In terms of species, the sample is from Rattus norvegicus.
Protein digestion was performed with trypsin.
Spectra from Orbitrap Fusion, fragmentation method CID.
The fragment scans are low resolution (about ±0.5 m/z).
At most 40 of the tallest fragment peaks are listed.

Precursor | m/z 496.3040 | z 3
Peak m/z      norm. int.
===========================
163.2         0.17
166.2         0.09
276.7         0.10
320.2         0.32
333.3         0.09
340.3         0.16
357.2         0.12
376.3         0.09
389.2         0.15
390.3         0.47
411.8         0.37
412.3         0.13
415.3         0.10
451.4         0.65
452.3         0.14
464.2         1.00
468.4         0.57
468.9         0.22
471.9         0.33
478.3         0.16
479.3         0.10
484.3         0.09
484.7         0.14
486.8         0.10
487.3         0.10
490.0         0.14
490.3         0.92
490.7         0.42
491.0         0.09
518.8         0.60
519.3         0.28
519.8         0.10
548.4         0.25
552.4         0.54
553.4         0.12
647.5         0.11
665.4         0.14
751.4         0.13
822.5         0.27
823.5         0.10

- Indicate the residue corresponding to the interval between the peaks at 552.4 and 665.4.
  A gap of 113.0 fits leucine or isoleucine (L/I), residue mass 113.1.

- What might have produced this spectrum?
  {"[+304.2054]-FGELALTK[+304.2054]": "confident"}

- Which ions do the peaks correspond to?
  451.4 = y1 | 518.8 = b7++ or y7++ | 468.4 = b6++ | 552.4 = y2 | 490.7 = precursor-H2O+++ | 411.8 = b5++ | 822.5 = b5 | 665.4 = y3 | 490.0 = y6++ | 751.4 = b4 | 553.4 = y2 isotope | 647.5 = y3-H2O | 276.7 = y2++ | 823.5 = b5 isotope | 333.3 = y3++ | 376.3 = b4++

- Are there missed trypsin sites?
  Zero.

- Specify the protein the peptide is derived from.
  Trifunctional enzyme subunit alpha, mitochondrial (Hadha, Q64428), residues 327 to 334.